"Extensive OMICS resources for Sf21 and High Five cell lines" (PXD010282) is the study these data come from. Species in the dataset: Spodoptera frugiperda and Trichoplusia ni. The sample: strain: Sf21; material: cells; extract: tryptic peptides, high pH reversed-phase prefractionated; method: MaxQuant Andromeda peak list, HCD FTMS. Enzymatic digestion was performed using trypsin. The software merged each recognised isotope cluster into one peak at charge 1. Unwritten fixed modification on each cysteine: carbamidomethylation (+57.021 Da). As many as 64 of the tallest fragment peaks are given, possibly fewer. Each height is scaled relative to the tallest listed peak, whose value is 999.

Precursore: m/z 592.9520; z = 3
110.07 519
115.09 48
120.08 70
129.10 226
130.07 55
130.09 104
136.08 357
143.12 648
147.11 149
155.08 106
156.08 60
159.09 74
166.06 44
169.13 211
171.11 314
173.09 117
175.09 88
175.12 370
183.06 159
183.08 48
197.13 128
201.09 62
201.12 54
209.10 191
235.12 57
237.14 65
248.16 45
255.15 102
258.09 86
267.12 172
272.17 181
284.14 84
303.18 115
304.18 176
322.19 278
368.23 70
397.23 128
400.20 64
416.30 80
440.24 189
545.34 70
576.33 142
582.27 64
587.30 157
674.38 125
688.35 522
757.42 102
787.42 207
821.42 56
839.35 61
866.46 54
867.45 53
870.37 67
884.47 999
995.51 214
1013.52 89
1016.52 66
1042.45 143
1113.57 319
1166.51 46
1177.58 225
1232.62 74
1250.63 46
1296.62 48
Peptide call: EAYVHPCVM(+15.99)EELKR, firm
Modified residues: oxidation on M9
Elemental formula: C76H121N21O24S2
Error: +0.4 ppm
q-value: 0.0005
Precursor neutral mass: 1775.834 Da
Order not shown by the fragments: E1-A2, Y3-H5, P6-V8, L12-K13
What each peak is: Imm-H 110.07, Imm-Y 136.08, a2 173.09, y1 175.12, b2-H2O 183.08, b2 201.09, int YVH 400.20, y3 416.30, y4 545.34, b5-H2O 582.27, y5 674.38, y6-CH4SO 757.42, y6 821.42, b7-H2O 839.35, y8-CH4SO 1016.52, y9-CH4SO 1113.57, y9 1177.58, y10-CH4SO 1250.63, y10-H2O 1296.62